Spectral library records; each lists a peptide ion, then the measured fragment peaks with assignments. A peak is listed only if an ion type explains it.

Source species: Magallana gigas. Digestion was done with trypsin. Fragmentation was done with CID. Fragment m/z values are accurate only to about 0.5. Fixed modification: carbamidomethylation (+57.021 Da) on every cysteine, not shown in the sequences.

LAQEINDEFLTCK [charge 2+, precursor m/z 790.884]
307.26 17 y2
408.28 52 y3
442.29 19 b4
521.29 30 y4
522.27 10 y4 iso1
527.35 14 a5
555.34 26 b5
668.44 30 y5
699.00 76 y11++
766.37 10 b7-H2O
767.32 11 b7-NH3
782.05 77 precursor-H2O++
912.50 23 y7
913.49 23 b8
914.46 10 b8 iso1
1026.41 100 y8
1027.44 52 y8 iso1
1060.52 16 b9
1139.56 44 y9
1140.58 22 y9 iso1
1173.57 22 b10
1174.59 14 b10 iso1
1268.58 31 y10
1269.59 20 y10 iso1
1274.68 9 b11
Match confidence: 99%